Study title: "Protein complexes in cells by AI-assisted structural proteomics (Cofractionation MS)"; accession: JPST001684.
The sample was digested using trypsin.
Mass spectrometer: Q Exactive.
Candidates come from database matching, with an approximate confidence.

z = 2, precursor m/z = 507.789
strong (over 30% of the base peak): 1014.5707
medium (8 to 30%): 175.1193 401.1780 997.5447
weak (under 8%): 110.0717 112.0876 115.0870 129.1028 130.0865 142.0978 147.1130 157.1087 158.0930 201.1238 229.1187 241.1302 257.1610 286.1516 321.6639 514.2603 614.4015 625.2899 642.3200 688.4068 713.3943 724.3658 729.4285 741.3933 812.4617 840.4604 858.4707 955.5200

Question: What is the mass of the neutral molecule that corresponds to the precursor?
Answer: By the relation M = (m/z − 1.00728) × 2, M is 1013.563 Da.

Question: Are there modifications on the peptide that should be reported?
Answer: No reportable modification.

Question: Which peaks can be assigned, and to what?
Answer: 1014.5707 is prec, 175.1193 is y1, 401.1780 is b3, 614.4015 is y5, 741.3933 is b6, 642.3200 is b5, 840.4604 is b7, 858.4707 is y7, 257.1610 is y2-NH3, 158.0930 is y1-NH3, 812.4617 is a7, 713.3943 is a6, 157.1087 is y1-H2O, 729.4285 is y6, 514.2603 is b4, 112.0876 is R-NH3 immonium, 321.6639 is b5(2+), 724.3658 is b6-NH3, 625.2899 is b5-NH3, 286.1516 is b2

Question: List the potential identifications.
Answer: REDLQVVR (0.99)

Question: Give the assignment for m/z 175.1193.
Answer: At m/z 175.1193: y1, corresponding to the last residue (R), charge 1+.

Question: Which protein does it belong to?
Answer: L-threonine dehydratase biosynthetic IlvA (ilvA, P37946), residues 50 to 57.